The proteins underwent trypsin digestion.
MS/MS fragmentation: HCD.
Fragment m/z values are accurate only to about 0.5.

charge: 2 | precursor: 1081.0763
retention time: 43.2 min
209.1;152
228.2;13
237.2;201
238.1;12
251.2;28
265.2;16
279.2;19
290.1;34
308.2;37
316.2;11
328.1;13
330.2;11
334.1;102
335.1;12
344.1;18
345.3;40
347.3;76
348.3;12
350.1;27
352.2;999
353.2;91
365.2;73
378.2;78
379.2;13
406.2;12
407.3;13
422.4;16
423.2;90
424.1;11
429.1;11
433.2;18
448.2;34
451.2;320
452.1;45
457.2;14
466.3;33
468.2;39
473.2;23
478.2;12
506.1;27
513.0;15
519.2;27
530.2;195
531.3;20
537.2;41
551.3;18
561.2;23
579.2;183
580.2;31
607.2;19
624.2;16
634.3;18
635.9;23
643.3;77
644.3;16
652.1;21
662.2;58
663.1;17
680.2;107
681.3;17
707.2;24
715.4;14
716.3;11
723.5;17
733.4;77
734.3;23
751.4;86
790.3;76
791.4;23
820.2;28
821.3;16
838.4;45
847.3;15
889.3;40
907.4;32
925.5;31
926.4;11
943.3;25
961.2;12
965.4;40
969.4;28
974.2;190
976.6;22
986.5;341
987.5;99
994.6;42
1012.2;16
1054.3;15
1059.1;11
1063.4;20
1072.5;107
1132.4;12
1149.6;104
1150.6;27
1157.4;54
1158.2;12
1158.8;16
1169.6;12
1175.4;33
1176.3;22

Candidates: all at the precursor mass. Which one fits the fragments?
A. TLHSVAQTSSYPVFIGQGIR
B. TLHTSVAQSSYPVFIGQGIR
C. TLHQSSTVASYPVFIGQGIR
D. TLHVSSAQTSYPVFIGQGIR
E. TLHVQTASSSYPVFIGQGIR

Choose E, TLHVQTASSSYPVFIGQGIR. How many b and y ions does each candidate match? 15 for A, 15 for B, 13 for C, 15 for D and 19 for E.

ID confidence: 0.99
Fragment ions:
352.2 b(3)
986.5 y(9)
451.2 b(4)
530.2 y(5)
974.2 y(18)^2+
579.2 b(5)
680.2 b(6)
1149.6 y(10)
334.1 b(3)-H2O
987.5 y(9) 13C
353.2 b(3) 13C
423.2 a(4)
751.4 b(7)
733.4 b(7)-H2O
643.3 y(6)
790.3 y(7)
1157.4 b(11)-H2O
838.4 b(8)
452.1 b(4) 13C
345.3 y(3)
889.3 y(8)
1175.4 b(11)
907.4 b(9)-H2O
925.5 b(9)
580.2 b(5) 13C
969.4 y(9)-NH3
820.2 b(8)-H2O
1150.6 y(10) 13C
791.4 y(7) 13C
473.2 y(4)
561.2 b(5)-H2O
1176.3 b(11) 13C
531.3 y(5) 13C
681.3 b(6) 13C
644.3 y(6) 13C
926.4 b(9) 13C